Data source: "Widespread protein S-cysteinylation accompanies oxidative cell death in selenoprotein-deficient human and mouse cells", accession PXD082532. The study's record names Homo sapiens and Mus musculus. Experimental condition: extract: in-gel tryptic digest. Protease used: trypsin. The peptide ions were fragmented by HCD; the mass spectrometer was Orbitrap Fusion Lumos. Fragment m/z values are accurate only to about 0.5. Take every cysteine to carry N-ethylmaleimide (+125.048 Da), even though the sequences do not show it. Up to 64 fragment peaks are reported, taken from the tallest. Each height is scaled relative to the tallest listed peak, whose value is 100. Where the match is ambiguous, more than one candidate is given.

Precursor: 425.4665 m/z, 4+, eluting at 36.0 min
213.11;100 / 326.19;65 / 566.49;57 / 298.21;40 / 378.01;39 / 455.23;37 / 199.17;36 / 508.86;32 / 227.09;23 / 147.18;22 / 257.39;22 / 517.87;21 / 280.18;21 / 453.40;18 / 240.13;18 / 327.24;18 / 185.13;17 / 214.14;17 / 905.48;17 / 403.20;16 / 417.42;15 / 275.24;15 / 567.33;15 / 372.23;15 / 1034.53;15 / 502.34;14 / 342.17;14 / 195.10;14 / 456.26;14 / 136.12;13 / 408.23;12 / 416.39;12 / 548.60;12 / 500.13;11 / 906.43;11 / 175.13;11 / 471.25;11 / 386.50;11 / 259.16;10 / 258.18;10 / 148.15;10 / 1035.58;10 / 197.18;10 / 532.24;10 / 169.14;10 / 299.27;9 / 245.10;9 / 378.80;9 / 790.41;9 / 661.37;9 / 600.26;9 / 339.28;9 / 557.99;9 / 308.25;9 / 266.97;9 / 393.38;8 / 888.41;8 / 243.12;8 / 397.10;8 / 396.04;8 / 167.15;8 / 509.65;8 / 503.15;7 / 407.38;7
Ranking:
  (+26)-EGLELPEDEEEKKK (confidence 0.90)
PTMs: an acetaldehyde adduct on the N-terminus
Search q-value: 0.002
Neutral mass: 1697.837 Da
Annotated peaks: 147.18 is y1, 275.24 is y2, 403.20 is y3, 532.24 is y4, 661.37 is y5, 790.41 is y6, 396.04 is y6 2+, 905.48 is y7, 453.40 is y7 2+, 1034.53 is y8, 517.87 is y8 2+, 566.49 is y9 2+, 378.01 is y9 3+, 213.11 is b2, 326.19 is b3, 888.41 is y7-NH3, 508.86 is y8-H2O 2+, 195.10 is b2-H2O, 185.13 is a2, 298.21 is a3, 455.23 is b4 or b8 2+, 906.43 is y7 13C, 1035.58 is y8 13C